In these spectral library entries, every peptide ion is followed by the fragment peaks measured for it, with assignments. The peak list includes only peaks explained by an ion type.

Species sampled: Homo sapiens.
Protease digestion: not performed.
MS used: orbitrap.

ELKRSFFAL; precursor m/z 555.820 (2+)
84.0441 10 [immonium E-H2O] | 84.0816 18 [immonium K-NH3] | 86.0973 100 [immonium L/I] | 102.0560 9 [a1] |
120.0815 84 [immonium F] | 132.1022 51 [y1] | 185.1290 3 [y2-H2O] | 191.1183 13 [FA-CO internal] |
203.1397 37 [y2] | 207.1126 6 [SF-CO internal] | 215.1394 36 [a2] | 219.1135 16 [FA internal] |
225.1245 3 [b2-H2O] | 235.1089 3 [SF internal] | 243.1350 4 [b2] | 509.3169 3 [b4-H2O] |
733.4337 6 [a6] | 740.4103 10 [y6] | 743.4241 13 [b6-H2O] | 761.4330 13 [b6] |
868.5023 23 [y7] | 880.5066 32 [a7] | 890.4966 21 [b7-H2O] | 908.4989 22 [b7] |
961.5212 12 [b8-H2O] | 979.5364 20 [b8] | 981.5989 3 [y8]
Posterior probability: 99%

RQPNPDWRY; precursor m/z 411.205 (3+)
112.0876 16 [immonium R-NH3] | 129.1141 2 [a1] | 136.0761 40 [immonium Y] | 159.0918 4 [immonium W] |
182.0817 24 [y1] | 185.0927 5 [PD-CO internal] | 212.1033 15 [PN internal] | 213.0874 13 [PD internal] |
257.1726 17 [a2] | 268.1412 13 [b2-NH3] | 285.1677 93 [b2] | 321.1565 3 [y2-NH3] |
338.1833 4 [y2] | 343.1887 4 [WR internal] | 468.2688 11 [a4] | 479.2362 6 [b4-NH3] |
496.2635 53 [b4] | 524.2637 100 [y3] | 555.2673 4 [PDWR internal] | 639.2902 35 [y4] |
718.3300 6 [y5-H2O] | 719.3212 5 [y5-NH3] | 736.3458 49 [y5] | 1231.6007 33 [precursor]
Posterior probability: 99%